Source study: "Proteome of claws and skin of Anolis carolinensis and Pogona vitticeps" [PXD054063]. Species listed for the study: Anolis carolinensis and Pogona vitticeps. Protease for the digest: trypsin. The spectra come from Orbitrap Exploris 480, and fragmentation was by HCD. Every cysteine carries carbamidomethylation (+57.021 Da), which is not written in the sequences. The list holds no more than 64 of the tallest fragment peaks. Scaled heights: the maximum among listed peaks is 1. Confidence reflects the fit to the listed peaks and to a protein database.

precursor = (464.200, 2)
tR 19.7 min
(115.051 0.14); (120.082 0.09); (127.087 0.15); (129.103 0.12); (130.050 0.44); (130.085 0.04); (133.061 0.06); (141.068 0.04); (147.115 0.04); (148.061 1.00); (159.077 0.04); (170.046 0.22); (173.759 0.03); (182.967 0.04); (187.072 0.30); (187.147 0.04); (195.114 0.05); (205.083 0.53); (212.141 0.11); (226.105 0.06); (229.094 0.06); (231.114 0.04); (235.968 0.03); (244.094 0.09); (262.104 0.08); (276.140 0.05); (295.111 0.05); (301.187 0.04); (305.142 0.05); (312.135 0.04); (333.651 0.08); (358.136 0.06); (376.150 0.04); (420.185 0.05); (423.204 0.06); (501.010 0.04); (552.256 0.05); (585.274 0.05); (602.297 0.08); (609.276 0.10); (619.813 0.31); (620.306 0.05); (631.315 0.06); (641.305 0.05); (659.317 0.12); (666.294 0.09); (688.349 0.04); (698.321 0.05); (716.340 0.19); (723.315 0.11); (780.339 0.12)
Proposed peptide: KM(ox)FEGGGGE (0.99)
Elemental formula: C38H58N10O15S; Monoisotopic mass: 926.3804 Da; Bonds covered: 7 of 8; From protein: Troponin I, fast skeletal muscle (TNNI2, A0ABM5F8N1); Species: Pogona vitticeps; Observed mass: 926.385 Da; Residues whose order the peaks leave open: K1-M2
Assignments: 115.051 = internal GG; 120.082 = immonium F; 130.050 = y1-H2O; 148.061 = y1; 187.072 = y2-H2O; 205.083 = y2; 212.141 = b2-CH4SO; 229.094 = internal GGGG; 244.094 = y3-H2O; 262.104 = y3; 276.140 = b2; 295.111 = internal M(ox)F; 305.142 = b5++; 333.651 = b6++; 358.136 = y5-H2O; 376.150 = y5; 423.204 = b3; 552.256 = b4; 602.297 = b6-CH4SO; 609.276 = b5; 659.317 = b7-CH4SO; 666.294 = b6; 716.340 = b8-CH4SO; 723.315 = b7; 780.339 = b8